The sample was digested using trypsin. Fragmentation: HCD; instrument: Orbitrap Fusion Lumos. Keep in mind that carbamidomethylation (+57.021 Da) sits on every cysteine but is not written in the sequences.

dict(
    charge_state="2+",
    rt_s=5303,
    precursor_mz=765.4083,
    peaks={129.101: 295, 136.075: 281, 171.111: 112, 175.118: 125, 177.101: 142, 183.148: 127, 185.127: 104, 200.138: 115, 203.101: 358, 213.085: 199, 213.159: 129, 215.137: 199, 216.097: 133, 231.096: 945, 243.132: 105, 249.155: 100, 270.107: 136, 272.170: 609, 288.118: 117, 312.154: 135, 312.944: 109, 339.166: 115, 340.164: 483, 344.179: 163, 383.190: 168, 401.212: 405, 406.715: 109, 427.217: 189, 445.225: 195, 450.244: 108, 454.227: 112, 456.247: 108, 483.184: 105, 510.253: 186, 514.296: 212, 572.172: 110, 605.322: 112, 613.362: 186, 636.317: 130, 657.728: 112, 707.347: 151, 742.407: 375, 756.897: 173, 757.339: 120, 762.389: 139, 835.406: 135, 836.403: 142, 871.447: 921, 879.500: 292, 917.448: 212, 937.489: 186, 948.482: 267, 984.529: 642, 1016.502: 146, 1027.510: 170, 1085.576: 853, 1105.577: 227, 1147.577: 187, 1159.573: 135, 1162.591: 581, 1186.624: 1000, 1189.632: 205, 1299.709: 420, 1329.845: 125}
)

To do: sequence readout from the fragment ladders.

The precursor, m/z 765.4083 with charge state 2+, has neutral mass 1528.802 Da.

y ladder from the C-terminus, baseline water + proton = 19.018:
y1 175.118: +156.100 = R
y2 272.170: +97.052 = P
y3 401.212: +129.042 = E
y4 514.296: +113.084 = L/I
y5 613.362: +99.066 = V
y6 742.407: +129.045 = E
y7 871.447: +129.040 = E
y8 984.529: +113.082 = L/I
y9 1085.576: +101.047 = T
y10 1186.624: +101.048 = T
y11 1299.709: +113.085 = L/I
Interval from the last y ion to the full peptide (MH+): 230.10 = tentatively E + T, or M + V, order unknown

Reading the b ions from the N-terminus, with a proton (1.007) as the start:
b2 231.096: +230.089 = tentatively E + T, order unknown
b3 344.179: +113.083 = L/I
b4 445.225: +101.046 = T
b(n) 917.448: +472.223 = a gap (residues unknown)
b(n) 1016.502: +99.054 = V

From these steps alone: {230.089}LTTLEEVLEPR. I and L are not distinguished.

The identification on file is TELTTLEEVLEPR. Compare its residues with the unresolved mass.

230.089: TE, 230.090 by calculation
The peptide's calculated mass is 1528.798 Da.

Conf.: very high, 99%
Peak assignments: 175.118 -> y1, 272.170 -> y2, 401.212 -> y3, 514.296 -> y4, 613.362 -> y5, 742.407 -> y6, 871.447 -> y7, 984.529 -> y8, 1085.576 -> y9, 1186.624 -> y10, 1299.709 -> y11, 231.096 -> b2, 344.179 -> b3, 445.225 -> b4, 917.448 -> b8, 1016.502 -> b9, 213.085 -> b2-H2O, 427.217 -> b4-H2O, 203.101 -> a2, 213.159 -> VL internal, 215.137 -> LT internal, 243.132 -> EL internal